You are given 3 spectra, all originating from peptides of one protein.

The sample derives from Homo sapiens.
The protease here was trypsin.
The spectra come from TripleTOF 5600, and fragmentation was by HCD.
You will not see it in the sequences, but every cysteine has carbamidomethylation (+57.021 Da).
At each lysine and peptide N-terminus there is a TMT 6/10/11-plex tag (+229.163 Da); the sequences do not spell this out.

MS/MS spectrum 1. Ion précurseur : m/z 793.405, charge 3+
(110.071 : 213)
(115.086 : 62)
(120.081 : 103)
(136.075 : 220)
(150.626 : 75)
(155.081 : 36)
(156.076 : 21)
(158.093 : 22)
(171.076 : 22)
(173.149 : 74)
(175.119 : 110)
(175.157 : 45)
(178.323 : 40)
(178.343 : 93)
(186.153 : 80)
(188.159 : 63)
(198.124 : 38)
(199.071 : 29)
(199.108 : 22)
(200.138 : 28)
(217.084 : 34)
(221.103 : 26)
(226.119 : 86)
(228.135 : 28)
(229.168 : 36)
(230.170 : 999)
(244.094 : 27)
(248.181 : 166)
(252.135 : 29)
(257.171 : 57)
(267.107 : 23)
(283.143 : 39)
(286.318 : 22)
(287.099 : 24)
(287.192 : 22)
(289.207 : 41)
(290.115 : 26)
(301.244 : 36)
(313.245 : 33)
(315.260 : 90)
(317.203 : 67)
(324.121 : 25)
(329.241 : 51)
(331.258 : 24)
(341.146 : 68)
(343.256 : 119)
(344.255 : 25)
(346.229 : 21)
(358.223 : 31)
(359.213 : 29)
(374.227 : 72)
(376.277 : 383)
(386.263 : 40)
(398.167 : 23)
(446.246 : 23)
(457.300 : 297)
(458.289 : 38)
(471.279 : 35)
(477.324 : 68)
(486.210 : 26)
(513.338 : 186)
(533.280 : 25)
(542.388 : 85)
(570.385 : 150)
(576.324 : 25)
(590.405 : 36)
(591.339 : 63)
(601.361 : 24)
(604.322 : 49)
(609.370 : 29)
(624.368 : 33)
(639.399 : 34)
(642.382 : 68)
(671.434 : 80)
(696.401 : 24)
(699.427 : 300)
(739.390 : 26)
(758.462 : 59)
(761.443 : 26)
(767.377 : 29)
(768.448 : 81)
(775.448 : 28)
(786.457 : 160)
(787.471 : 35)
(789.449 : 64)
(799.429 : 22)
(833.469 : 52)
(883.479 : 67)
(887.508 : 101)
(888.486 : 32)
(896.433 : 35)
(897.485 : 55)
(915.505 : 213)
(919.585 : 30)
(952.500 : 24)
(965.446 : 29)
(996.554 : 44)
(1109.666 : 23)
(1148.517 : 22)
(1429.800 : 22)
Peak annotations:
- 376.277: y1 +K
- 513.338: y2 +H
- 257.171: y2 2+
- 642.382: y3 +E
- 789.449: y4 +F
- 343.256: b1 +I
- 457.300: b2 +N
- 570.385: b3 +L
- 699.427: b4 +E
- 786.457: b5 +S
- 915.505: b6 +E
- 624.368: y3-H2O
- 768.448: b5-H2O
- 897.485: b6-H2O
- 315.260: a1
- 542.388: a3
- 671.434: a4
- 758.462: a5
- 887.508: a6
- 198.124: PQ-CO internal
- 199.071: ES-H2O internal
- 200.138: NL-CO internal
- 217.084: ES internal
- 226.119: PQ internal
- 228.135: NL internal
- 244.094: QD internal
- 287.099: DGN internal
- 341.146: PQD internal
- 398.167: PQDG internal
- 110.071: immonium H
- 120.081: immonium F
- 136.075: immonium Y
- 230.170: cleaved tag
Hits:
1) INLESEPQDGNYFEHK | 99%

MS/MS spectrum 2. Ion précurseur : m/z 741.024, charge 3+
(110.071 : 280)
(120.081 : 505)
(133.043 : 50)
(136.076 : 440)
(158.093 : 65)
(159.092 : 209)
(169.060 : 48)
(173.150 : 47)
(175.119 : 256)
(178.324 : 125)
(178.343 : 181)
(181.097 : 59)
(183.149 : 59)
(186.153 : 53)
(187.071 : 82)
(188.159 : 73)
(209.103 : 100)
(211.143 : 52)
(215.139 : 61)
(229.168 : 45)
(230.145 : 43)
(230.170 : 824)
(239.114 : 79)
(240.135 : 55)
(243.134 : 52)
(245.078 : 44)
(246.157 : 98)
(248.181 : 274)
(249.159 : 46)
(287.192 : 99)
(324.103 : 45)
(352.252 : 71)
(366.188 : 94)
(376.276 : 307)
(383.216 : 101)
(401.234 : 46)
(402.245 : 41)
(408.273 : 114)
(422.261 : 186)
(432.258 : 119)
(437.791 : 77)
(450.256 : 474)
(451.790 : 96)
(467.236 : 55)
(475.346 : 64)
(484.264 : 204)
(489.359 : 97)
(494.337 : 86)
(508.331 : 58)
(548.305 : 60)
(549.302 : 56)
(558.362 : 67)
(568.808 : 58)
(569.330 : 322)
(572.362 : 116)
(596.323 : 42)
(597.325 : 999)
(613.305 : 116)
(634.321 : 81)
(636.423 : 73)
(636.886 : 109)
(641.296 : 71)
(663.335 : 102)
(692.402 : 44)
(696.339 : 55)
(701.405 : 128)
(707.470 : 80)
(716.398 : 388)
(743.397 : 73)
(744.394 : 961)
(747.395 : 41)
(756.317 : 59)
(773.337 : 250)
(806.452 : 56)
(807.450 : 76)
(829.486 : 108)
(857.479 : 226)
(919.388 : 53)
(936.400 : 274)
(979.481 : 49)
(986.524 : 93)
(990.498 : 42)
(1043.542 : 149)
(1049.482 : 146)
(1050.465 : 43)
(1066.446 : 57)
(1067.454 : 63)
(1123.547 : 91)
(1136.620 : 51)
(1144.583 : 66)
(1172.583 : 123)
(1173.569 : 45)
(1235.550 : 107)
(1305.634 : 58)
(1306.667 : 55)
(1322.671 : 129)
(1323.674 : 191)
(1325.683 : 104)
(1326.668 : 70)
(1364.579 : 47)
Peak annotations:
- 175.119: y1 +R
- 246.157: y2 +A
- 383.216: y3 +H
- 484.264: y4 +T
- 613.305: y5 +E
- 773.337: y6 +C
- 936.400: y7 +Y
- 1049.482: y8 +L
- 1235.550: y10 +GE
- 287.192: b1 +G
- 450.256: b2 +Y
- 597.325: b3 +F
- 744.394: b4 +F
- 857.479: b5 +I
- 986.524: b6 +E
- 1043.542: b7 +G
- 1172.583: b8 +E
- 158.093: y1-NH3
- 366.188: y3-NH3
- 467.236: y4-NH3
- 756.317: y6-NH3
- 422.261: a2
- 569.330: a3
- 716.398: a4
- 829.486: a5
- 1144.583: a8
- 169.060: EG-H2O internal
- 187.071: EG internal
- 209.103: HA internal
- 215.139: IE-CO internal
- 239.114: TH internal
- 243.134: IE internal
- 324.103: YC internal
- 110.071: immonium H
- 120.081: immonium F
- 133.043: immonium C(cam)
- 136.076: immonium Y
- 230.170: cleaved tag
Hits:
1) GYFFIEGELYCETHAR | 99%

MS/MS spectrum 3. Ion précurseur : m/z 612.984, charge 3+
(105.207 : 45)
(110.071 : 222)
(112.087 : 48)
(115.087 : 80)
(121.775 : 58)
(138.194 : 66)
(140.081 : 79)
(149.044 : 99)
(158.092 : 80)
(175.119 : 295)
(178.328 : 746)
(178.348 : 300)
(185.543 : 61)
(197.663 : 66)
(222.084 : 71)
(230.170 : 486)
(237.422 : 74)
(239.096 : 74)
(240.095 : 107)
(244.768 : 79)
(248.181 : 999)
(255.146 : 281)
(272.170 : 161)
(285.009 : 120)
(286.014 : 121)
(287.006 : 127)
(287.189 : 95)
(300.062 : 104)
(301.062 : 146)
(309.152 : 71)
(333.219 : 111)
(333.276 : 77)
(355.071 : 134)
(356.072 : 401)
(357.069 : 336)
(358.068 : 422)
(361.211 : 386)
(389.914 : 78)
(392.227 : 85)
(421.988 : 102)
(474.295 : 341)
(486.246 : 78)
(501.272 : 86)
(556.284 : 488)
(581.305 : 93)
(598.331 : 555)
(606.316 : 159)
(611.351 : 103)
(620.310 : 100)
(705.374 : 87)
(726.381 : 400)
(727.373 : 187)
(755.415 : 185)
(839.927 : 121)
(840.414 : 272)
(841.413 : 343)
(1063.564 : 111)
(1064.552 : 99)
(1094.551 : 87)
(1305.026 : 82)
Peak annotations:
- 175.119: y1 +R
- 272.170: y2 +P
- 501.272: y4 +TQ
- 598.331: y5 +P
- 727.373: y6 +E
- 841.413: y7 +N
- 556.284: y9 2+ +NR
- 361.211: b1 +M
- 474.295: b2 +L
- 611.351: b3 +H
- 726.381: b4 +D
- 840.414: b5 +N
- 620.310: b8 2+ +RNE
- 158.092: y1-NH3
- 255.146: y2-NH3
- 581.305: y5-NH3
- 333.219: a1
- 110.071: immonium H
- 112.087: immonium R-NH3
- 230.170: cleaved tag
Hits:
1) MLHDNRNEPTQPR | 99%

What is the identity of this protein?
PDZ and LIM domain protein 3 (PDLIM3, Q53GG5).

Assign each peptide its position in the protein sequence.
INLESEPQDGNYFEHK (103-118), MLHDNRNEPTQPR (236-248), GYFFIEGELYCETHAR (331-346).

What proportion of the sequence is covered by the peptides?
A total of 45 of 364 residues (12%).